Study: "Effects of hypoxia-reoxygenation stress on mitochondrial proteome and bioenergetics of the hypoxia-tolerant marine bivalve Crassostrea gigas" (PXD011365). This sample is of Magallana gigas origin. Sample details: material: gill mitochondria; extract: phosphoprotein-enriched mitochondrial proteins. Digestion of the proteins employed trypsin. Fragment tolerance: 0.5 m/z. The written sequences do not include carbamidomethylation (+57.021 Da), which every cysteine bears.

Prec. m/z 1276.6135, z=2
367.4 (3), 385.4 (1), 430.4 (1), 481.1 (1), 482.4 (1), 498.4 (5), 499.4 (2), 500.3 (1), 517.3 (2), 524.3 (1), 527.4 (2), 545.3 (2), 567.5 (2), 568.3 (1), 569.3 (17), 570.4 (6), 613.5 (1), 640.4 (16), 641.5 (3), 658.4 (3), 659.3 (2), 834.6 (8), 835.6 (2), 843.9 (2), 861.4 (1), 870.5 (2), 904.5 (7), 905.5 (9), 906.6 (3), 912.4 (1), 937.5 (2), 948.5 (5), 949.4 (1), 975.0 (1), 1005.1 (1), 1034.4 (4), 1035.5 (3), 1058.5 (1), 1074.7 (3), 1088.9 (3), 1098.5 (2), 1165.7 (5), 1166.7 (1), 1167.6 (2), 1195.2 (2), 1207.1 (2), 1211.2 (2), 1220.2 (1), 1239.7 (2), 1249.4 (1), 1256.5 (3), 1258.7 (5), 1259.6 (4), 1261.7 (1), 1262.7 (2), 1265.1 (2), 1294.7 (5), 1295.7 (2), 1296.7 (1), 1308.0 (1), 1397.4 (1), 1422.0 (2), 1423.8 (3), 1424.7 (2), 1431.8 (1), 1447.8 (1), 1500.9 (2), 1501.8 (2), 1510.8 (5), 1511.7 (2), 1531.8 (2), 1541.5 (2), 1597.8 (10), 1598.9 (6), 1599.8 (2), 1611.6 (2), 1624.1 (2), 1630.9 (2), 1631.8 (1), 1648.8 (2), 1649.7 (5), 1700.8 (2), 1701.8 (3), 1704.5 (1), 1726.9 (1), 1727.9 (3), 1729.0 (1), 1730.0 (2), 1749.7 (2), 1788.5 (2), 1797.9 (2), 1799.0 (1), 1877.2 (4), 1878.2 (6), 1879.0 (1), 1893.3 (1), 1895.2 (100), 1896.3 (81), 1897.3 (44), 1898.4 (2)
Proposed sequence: ALMAASIPAESSEEMEASTETGLVK (0.99)
PTMs: none | Elemental formula: C106H178N26O42S2 | Matched intensity: 22% | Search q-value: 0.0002 | Precursor neutral mass: 2551.212 Da | Residues whose order the peaks leave open: A1-S6, P8-E10, M15-E16, S18-K25
Assigned peaks:
m/z 527.4: b6-H2O
m/z 545.3: b6
m/z 640.4: b7-H2O
m/z 641.5: b7-H2O+i
m/z 658.4: b7
m/z 659.3: b7+i
m/z 834.6: y8
m/z 835.6: y8+i
m/z 905.5: y9
m/z 906.6: y9+i
m/z 937.5: b10-H2O
m/z 1074.7: y21-H2O(2+)
m/z 1165.7: y11
m/z 1166.7: y11+i
m/z 1258.7: b13
m/z 1259.6: b13+i
m/z 1294.7: y12
m/z 1295.7: y12+i
m/z 1423.8: y13
m/z 1424.7: y13+i
m/z 1510.8: y14
m/z 1511.7: y14+i
m/z 1597.8: y15
m/z 1598.9: y15+i
m/z 1701.8: b17-NH3